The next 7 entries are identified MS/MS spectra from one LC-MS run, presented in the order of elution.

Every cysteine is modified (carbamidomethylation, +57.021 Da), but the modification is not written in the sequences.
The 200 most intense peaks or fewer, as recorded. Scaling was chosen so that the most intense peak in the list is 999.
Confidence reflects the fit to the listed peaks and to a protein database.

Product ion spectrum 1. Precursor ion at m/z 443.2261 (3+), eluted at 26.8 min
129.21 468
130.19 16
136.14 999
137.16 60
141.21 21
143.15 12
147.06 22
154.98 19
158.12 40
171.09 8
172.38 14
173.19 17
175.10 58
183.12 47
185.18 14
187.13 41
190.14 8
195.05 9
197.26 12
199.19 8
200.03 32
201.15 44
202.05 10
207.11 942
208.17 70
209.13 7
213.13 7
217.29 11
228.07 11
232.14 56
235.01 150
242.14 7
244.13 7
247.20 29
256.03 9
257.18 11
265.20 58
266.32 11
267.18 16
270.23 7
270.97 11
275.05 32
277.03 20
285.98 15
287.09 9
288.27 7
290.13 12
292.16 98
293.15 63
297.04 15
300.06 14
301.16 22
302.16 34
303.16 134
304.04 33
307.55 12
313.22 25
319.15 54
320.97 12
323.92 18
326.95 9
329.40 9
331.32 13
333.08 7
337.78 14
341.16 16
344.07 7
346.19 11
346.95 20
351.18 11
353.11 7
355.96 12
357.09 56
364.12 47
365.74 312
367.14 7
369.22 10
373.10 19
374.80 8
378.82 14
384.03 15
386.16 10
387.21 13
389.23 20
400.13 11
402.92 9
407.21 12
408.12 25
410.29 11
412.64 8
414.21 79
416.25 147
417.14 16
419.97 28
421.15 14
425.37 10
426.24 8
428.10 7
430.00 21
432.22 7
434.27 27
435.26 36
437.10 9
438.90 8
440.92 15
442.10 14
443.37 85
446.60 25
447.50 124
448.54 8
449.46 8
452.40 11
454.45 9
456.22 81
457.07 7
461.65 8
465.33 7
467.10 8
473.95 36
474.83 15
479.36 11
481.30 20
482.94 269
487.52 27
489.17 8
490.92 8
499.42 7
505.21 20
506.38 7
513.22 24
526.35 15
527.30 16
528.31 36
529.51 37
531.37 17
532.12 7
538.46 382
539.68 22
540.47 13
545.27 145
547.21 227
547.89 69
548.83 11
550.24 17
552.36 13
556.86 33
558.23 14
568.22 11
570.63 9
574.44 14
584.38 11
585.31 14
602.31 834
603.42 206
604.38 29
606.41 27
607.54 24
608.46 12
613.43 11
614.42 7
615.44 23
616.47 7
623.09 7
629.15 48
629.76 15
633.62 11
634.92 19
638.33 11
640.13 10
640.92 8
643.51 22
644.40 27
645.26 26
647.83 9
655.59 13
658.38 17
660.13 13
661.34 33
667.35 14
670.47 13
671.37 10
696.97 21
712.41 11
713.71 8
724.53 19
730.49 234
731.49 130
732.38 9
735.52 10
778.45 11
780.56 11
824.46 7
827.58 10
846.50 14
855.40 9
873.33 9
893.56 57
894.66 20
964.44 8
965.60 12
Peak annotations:
ion	m/z
y1 +R	175.10
y2 +G	232.14
y3 +A	303.16
y4 +I	416.25
y5 +E	545.27
y6 +G	602.31
y7 +K	730.49
y7++	365.74
y8 +Y	893.56
y8++	447.50
y9++ +A	482.94
y10++ +E	547.21
b2 +AY	235.01
b3 +E	364.12
b4 +A	435.26
b9++	513.22
y1-NH3	158.12
y5-NH3	528.31
y10-H2O++	538.46
a2	207.11
imm Y	136.14
y4 13C	417.14
y6 13C	603.42
y7 13C	731.49
y8 13C	894.66
Ranking:
1. AYEAYKGEIAGR (almost certain)
Formula: C59H90N16O19
Observed mass: 1326.656 Da
Order taken from the database: A1-Y2

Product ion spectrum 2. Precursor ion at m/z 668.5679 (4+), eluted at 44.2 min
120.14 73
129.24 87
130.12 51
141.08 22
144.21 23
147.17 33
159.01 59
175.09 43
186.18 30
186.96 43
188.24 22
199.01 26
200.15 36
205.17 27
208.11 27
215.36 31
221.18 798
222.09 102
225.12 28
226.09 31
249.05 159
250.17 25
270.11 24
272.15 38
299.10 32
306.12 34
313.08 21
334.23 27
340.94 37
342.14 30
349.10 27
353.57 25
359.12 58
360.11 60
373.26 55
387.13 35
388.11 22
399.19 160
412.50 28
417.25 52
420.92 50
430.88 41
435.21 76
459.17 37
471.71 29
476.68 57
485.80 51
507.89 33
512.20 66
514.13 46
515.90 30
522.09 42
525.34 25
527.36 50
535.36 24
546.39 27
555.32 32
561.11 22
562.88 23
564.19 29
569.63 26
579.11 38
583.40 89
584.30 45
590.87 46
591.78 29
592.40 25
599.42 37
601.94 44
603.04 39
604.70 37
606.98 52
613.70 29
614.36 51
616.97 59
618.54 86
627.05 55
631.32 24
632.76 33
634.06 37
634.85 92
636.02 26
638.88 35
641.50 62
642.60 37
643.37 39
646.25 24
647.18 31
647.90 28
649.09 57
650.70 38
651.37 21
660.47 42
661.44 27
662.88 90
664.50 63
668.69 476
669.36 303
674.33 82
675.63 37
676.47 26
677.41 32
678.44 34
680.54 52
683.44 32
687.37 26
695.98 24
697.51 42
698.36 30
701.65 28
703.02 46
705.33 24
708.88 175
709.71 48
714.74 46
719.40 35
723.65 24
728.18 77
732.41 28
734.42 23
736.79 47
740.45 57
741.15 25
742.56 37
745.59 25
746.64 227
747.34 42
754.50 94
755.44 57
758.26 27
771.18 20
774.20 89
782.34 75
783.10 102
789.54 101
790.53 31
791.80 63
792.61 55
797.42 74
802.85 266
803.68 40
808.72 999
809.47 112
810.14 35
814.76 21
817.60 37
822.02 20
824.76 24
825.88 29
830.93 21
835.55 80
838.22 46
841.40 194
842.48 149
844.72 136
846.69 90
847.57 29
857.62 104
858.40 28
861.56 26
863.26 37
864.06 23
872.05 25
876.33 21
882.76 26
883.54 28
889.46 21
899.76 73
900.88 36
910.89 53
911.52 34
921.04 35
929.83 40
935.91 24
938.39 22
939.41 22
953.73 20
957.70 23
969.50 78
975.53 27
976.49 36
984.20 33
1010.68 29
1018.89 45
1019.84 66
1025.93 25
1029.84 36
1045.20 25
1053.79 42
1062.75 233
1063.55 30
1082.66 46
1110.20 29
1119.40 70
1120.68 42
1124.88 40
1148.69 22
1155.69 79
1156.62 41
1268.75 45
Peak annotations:
ion	m/z
y1 +R	175.09
y3 +SH	399.19
y5 +AL	583.40
y7 +GN	754.50
y8 +S	841.40
y9 +Q	969.50
y15++	846.69
y19++	1062.75
y19+++	708.88
y20+++ +I	746.64
y21+++ +E	789.54
y22+++ +G	808.72
y23+++ +F	857.62
b2 +TF	249.05
b3 +G	306.12
b4 +E	435.21
a2	221.18
imm F	120.14
y5 13C	584.30
y7 13C	755.44
Ranking:
1. TFGEISSEEKHGVDWQSGNALSHR (almost certain)
Formula: C114H171N35O40
Observed mass: 2670.242 Da
Order taken from the database: S6-E9, K10-W15, G18-N19, A20-L21, S22-H23

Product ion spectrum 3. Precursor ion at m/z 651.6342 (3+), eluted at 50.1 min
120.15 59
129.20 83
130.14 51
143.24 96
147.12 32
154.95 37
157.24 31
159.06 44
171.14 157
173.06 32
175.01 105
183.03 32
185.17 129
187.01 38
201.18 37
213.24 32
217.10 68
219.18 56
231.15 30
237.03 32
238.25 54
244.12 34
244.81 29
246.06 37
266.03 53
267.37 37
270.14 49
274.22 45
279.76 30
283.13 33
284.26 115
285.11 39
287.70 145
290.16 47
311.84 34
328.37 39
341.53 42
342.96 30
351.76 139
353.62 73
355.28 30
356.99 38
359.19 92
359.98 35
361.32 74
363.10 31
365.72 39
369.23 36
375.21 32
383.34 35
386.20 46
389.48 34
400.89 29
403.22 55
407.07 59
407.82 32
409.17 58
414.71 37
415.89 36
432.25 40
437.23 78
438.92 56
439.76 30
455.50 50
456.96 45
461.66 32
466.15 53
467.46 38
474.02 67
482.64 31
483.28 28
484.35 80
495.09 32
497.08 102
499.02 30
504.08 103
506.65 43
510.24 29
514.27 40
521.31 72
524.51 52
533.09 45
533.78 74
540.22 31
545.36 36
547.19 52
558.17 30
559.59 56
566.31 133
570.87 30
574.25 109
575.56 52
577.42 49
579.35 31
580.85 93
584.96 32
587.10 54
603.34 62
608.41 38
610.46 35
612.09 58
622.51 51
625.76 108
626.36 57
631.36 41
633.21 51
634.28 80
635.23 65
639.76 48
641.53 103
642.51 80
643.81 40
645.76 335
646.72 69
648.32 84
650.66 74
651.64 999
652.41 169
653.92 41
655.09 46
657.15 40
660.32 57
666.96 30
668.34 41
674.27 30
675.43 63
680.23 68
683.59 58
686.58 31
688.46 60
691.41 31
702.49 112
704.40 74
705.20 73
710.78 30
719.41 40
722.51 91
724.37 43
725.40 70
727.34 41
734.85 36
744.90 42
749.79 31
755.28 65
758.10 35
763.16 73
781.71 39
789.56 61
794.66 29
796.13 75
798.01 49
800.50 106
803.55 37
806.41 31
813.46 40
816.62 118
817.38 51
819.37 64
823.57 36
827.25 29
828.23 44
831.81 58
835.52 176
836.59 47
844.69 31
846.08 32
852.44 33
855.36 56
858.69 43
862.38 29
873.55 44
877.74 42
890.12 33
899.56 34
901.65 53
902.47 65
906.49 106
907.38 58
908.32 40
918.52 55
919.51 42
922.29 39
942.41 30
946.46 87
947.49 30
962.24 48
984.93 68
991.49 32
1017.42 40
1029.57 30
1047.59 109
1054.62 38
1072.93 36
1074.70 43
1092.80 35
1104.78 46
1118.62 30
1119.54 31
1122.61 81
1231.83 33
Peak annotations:
ion	m/z
y1 +R	175.01
y2 +D	290.16
y3 +F	437.23
y4 +H	574.25
y4++	287.70
y6 +GA	702.49
y6++	351.76
y8 +DE	946.46
y8++	474.02
y9 +T	1047.59
y9++	524.51
y10 +A	1118.62
y11 +L	1231.83
b5	722.51
b6 +L	835.52
b7 +A	906.49
b9 +TD	1122.61
b11++ +EG	655.09
imm F	120.15
imm W	159.06
b6 13C	836.59
b7 13C	907.38
y8 13C	947.49
Ranking:
1. RYWESLATDEGAHFDR (almost certain)
Formula: C86H121N25O28
Observed mass: 1951.881 Da
Order taken from the database: R1-S5

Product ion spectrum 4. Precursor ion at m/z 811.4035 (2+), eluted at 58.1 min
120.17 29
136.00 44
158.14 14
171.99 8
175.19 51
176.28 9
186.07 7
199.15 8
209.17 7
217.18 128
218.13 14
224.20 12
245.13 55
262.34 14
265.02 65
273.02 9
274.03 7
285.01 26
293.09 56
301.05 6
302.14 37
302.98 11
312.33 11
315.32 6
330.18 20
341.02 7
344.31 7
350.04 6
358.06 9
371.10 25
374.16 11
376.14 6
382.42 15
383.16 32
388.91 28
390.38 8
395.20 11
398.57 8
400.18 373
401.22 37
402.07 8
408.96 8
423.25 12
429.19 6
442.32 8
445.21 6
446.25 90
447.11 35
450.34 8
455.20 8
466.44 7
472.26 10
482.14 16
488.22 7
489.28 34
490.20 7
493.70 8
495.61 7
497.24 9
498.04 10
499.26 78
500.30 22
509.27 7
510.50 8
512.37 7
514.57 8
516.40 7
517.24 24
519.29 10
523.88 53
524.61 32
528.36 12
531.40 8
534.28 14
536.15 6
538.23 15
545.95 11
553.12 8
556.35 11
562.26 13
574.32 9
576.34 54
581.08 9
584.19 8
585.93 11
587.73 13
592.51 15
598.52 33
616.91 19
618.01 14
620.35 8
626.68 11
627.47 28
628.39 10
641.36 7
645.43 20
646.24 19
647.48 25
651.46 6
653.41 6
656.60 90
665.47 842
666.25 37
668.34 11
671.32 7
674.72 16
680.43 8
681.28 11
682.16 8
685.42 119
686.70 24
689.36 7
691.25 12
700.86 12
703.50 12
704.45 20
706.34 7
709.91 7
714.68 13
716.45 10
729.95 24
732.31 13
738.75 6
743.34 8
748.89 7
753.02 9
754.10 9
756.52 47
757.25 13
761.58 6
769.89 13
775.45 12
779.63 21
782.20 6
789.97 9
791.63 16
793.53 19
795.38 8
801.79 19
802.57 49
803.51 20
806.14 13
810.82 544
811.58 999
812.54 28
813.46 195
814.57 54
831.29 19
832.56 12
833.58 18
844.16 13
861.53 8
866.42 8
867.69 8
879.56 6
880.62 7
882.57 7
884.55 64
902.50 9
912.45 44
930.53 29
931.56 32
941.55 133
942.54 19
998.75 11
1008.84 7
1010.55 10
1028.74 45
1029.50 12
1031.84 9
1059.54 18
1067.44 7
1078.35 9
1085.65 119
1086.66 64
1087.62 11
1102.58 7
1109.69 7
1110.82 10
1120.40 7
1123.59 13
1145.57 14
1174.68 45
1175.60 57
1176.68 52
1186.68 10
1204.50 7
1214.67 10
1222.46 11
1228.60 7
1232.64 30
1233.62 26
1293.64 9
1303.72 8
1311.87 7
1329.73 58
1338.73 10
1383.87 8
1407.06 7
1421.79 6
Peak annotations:
ion	m/z
y1 +R	175.19
y4 +PGA	400.18
y5 +V	499.26
y6 +V	598.52
y7 +S	685.42
y8 +A	756.52
y9 +G	813.46
y10 +A	884.55
y11 +G	941.55
y13 +GS	1085.65
y14 +F	1232.64
y14++	616.91
y15 +P	1329.73
y15++	665.47
y16++ +E	729.95
b2 +YE	293.09
y4-NH3	383.16
y15-H2O++	656.60
b5-H2O	576.34
parent-H2O++	802.57
imm F	120.17
y4 13C	401.22
y5 13C	500.30
y9 13C	814.57
y11 13C	942.54
y13 13C	1086.66
y14 13C	1233.62
Ranking:
1. YEPFGSGAGASVVPGAR (almost certain)
Formula: C72H108N20O23
Observed mass: 1620.792 Da
Order taken from the database: G5-S6, P14-A16

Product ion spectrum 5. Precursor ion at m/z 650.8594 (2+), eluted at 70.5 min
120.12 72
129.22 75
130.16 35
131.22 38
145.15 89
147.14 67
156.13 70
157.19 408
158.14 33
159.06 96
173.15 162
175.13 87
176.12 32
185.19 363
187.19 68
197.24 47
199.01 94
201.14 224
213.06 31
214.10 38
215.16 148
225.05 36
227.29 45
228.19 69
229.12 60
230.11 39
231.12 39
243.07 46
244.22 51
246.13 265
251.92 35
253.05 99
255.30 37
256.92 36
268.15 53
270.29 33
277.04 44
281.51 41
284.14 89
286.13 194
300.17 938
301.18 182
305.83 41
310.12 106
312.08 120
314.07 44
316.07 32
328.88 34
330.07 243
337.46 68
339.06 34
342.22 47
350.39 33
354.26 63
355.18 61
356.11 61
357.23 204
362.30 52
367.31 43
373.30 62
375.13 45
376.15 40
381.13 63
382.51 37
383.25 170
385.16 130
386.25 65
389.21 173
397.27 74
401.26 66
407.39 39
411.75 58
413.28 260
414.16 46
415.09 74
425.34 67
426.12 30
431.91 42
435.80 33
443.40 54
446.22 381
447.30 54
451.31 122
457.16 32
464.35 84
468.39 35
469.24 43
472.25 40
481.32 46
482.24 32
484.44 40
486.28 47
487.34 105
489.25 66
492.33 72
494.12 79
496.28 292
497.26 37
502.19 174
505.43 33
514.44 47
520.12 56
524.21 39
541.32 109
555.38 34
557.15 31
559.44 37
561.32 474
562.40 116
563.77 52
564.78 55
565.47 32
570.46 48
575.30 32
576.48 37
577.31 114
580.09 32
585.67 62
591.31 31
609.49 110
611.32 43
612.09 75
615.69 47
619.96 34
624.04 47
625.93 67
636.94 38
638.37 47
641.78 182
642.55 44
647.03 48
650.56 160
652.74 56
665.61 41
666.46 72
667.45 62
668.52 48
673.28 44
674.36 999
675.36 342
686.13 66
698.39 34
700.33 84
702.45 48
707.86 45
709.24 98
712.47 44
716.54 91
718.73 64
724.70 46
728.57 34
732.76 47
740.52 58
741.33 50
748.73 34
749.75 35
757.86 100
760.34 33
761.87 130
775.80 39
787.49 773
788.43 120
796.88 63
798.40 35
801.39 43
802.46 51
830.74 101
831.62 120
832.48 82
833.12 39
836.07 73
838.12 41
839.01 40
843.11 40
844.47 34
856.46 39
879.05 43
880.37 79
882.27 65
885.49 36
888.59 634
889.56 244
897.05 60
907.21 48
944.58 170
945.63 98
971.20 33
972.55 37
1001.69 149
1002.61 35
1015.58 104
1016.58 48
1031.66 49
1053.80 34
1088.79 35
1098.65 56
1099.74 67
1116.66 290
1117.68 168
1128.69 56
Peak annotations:
ion	m/z
y1 +R	175.13
y2 +A	246.13
y4 +AE	446.22
y5 +D	561.32
y6 +L	674.36
y7 +I	787.49
y8 +T	888.59
y9 +L	1001.69
y10 +D	1116.66
b2 +LA	185.19
b3 +D	300.17
b4 +L	413.28
b7 +TIL	740.52
y3-H2O	357.23
b5-H2O	496.28
b6-H2O	609.49
a2	157.19
parent-H2O++	641.78
b4 13C	414.16
y4 13C	447.30
b5-H2O 13C	497.26
y5 13C	562.40
y6 13C	675.36
y7 13C	788.43
y8 13C	889.56
y9 13C	1002.61
y10 13C	1117.68
Ranking:
1. LADLTILDAEAR (almost certain)
Formula: C56H97N15O20
Observed mass: 1299.704 Da
Order taken from the database: L1-A2, A9-E10

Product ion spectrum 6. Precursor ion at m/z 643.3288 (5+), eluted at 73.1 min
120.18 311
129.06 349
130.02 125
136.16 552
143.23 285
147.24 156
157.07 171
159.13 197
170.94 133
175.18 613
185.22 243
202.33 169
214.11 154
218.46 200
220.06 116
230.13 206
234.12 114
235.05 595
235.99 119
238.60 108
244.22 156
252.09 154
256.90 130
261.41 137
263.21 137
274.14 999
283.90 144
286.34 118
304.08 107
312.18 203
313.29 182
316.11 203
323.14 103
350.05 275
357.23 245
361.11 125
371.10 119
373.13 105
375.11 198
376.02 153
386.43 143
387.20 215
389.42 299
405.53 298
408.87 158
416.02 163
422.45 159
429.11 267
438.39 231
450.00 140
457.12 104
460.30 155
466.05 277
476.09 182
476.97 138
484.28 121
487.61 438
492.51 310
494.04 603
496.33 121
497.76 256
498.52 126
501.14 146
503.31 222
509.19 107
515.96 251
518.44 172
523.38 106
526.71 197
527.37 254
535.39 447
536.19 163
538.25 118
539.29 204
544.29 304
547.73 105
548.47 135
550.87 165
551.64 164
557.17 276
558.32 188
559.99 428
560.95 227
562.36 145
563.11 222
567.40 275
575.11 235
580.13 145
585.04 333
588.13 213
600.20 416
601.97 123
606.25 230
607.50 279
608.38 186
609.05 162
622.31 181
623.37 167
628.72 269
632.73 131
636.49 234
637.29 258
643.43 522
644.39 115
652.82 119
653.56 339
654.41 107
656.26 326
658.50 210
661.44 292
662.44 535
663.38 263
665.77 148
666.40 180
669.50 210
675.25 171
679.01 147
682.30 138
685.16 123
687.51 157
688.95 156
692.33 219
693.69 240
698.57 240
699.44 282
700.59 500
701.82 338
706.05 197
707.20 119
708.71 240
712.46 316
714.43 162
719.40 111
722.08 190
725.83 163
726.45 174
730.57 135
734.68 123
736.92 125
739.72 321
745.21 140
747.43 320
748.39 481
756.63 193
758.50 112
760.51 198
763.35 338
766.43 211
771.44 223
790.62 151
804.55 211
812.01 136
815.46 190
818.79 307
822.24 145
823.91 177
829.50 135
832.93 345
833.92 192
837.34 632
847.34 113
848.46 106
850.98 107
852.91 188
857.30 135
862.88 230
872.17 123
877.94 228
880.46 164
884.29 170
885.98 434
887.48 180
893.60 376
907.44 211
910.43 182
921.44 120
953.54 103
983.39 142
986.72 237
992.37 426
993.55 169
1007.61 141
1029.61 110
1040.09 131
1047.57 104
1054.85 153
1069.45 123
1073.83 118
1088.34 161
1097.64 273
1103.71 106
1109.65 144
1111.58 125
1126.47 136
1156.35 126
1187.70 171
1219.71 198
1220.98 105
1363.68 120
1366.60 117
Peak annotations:
ion	m/z
y1 +R	175.18
y2 +V	274.14
y4 +AD	460.30
y6 +DS	662.44
y15++	837.34
y16++ +L	893.60
b2 +YA	235.05
b5 +NGR	562.36
b8 +PVE	887.48
b9++ +V	494.04
b20++	1111.58
b10++ or b5-H2O	544.29
y11 or b22++	1219.71
imm Y	136.16
y6 13C	663.38
Ranking:
1. YANGRPVEVTQIVLSTQHLDESLDSADVR (almost certain)
Formula: C137H222N40O49
Observed mass: 3211.608 Da
Order taken from the database: Y1-A2, N3-R5, P6-E8, T10-V13, S15-D20, E21-L23, D24-S25, A26-D27

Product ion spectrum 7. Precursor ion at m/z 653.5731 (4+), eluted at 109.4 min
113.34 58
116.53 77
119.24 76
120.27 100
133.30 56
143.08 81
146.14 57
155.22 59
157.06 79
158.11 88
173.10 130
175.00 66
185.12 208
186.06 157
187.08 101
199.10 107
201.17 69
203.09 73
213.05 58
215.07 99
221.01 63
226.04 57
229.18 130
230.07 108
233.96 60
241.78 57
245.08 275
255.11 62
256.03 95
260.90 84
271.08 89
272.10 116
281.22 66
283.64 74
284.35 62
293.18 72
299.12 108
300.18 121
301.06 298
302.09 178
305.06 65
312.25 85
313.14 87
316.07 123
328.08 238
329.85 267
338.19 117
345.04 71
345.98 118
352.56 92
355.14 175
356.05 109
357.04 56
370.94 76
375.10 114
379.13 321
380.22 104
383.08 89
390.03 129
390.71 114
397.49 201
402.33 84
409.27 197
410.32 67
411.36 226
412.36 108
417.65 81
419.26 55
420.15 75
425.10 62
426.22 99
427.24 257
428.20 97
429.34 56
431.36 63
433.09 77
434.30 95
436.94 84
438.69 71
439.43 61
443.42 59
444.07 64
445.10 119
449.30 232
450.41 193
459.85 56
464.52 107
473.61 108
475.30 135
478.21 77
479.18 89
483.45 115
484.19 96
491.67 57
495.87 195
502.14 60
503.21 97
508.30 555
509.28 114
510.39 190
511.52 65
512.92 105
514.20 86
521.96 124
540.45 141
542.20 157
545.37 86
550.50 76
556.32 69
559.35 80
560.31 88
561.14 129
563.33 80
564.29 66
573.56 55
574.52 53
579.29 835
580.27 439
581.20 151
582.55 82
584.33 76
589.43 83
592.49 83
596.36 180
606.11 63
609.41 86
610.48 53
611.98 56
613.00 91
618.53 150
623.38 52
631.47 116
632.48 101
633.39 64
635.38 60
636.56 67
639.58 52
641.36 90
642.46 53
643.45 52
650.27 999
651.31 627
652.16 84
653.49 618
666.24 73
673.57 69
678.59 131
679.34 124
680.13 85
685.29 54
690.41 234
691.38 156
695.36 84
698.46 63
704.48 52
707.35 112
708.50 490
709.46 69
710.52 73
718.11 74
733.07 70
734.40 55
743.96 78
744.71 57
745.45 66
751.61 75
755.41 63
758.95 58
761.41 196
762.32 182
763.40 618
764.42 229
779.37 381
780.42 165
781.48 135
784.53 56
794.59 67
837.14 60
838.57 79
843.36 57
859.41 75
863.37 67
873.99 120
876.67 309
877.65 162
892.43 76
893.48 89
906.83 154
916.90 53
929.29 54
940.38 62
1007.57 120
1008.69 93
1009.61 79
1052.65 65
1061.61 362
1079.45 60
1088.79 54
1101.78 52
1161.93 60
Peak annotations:
ion	m/z
y3 +GFR	379.13
y4 +E	508.30
y6 +AA	650.27
y7 +L	763.40
y8 +L	876.67
y10 +GQ	1061.61
y12++ +TV	631.47
b6	708.50
b7 +A	779.37
b8 +L	892.43
b9 +D	1007.57
y1-NH3	158.11
y7-H2O	745.45
y5 or b5	579.29
y3 13C	380.22
y4 13C	509.28
b6 13C	709.46
y7 13C	764.42
b7 13C	780.42
y8 13C	877.65
b9 13C	1008.69
Ranking:
1. TQAFMEALDVDETVGQLLAAEGFR (almost certain)
Formula: C114H179N29O39S
Observed mass: 2610.263 Da
Order taken from the database: T1-E6, V10-E12, T13-V14, G15-Q16, G22-R24

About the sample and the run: Organism(s): Methylorubrum extorquens PA1. Experimental condition: strain: PA1; material: bacterial cells. Proteins were subjected to digestion with trypsin. Instrument: Orbitrap Fusion; fragmentation: HCD. Fragment tolerance: 0.5 m/z.